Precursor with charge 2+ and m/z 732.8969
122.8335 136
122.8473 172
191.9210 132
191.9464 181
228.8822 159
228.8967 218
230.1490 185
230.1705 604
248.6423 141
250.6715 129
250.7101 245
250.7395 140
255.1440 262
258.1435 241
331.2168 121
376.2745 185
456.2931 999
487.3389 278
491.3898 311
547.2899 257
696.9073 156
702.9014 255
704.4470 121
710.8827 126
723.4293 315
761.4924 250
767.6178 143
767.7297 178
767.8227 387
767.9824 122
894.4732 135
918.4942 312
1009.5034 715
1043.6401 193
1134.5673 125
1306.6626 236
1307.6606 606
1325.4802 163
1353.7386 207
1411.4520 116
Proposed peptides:
- [TMT6plex]-TTDTFVDLAPR, probability 45%
Precursor neutral mass: 1463.779 Da
Assigned peaks:
m/z 230.1705: intact tag
m/z 255.1440: y2-NH3
m/z 331.2168: b1
m/z 456.2931: y4
m/z 547.2899: b3
m/z 894.4732: b6
m/z 918.4942: y8
m/z 1009.5034: b7
m/z 1134.5673: y10

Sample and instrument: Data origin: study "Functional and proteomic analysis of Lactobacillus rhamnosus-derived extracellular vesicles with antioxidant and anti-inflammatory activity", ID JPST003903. The sample is from Lacticaseibacillus rhamnosus. Sample conditions: strain: BS-Pro-8 (KCTC 15876BP); material: bacterial vesicles (extracellular vesicles and cell-derived vesicles, pooled); method: TMT 6-plex, nano-LC C18, Orbitrap Exploris 480; tmt channels: extracellular vesicles and cell-derived vesicles. Enzyme: trypsin. Fragmentation method: HCD.